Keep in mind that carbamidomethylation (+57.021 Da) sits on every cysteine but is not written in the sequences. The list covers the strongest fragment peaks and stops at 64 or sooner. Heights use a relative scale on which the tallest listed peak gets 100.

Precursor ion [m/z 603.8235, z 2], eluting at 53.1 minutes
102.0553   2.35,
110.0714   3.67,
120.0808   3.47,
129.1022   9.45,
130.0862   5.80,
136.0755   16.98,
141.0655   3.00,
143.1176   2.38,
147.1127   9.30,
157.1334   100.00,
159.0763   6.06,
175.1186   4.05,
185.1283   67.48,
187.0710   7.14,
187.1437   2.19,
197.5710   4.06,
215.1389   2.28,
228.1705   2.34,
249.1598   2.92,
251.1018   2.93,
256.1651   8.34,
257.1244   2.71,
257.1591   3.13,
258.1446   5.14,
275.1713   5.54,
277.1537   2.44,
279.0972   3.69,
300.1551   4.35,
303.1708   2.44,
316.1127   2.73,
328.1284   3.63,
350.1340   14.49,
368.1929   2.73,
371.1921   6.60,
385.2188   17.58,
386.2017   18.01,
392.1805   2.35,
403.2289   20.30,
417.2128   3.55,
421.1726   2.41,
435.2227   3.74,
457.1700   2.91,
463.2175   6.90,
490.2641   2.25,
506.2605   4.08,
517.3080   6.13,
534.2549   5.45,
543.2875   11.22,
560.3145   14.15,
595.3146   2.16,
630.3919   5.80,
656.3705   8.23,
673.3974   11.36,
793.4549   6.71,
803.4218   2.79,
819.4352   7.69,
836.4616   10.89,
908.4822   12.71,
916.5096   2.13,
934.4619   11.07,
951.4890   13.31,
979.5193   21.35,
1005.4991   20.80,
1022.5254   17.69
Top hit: ALADYIR(+0.98)QQK
Assignment confidence: 75%
Lower-ranked matches: ALADYIRQ(+0.98)QK (20%)
Protein: Endoplasmic reticulum resident protein 44 (ERP44, Q9BS26)
Organism: Homo sapiens
Observed mass: 1205.632 Da
Peak assignments (best match):
- 147.1127: y1
- 275.1713: y2
- 403.2289: y3
- 560.3145: y4
- 673.3974: y5
- 836.4616: y6
- 951.4890: y7
- 1022.5254: y8
- 185.1283: b2
- 256.1651: b3
- 371.1921: b4
- 534.2549: b5
- 129.1022: y1-H2O
- 130.0862: y1-NH3
- 257.1591: y2-H2O
- 258.1446: y2-NH3
- 385.2188: y3-H2O
- 386.2017: y3-NH3
- 543.2875: y4-NH3
- 656.3705: y5-NH3
- 819.4352: y6-NH3
- 934.4619: y7-NH3
- 1005.4991: y8-NH3
- 157.1334: a2
- 228.1705: a3
- 506.2605: a5
- 595.3146: precursor-NH3²⁺
- 159.0763: int. AD-CO
- 187.0710: int. AD
- 249.1598: int. YI-CO
- 251.1018: int. DY-CO
- 257.1244: int. QQ
- 277.1537: int. YI
- 279.0972: int. DY
- 300.1551: int. LAD
- 350.1340: int. ADY
- 392.1805: int. DYI
- 463.2175: int. LADY
- 136.0755: Y immonium

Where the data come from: The material is from Homo sapiens. Digestion protease: trypsin. Ion dissociation was performed by HCD.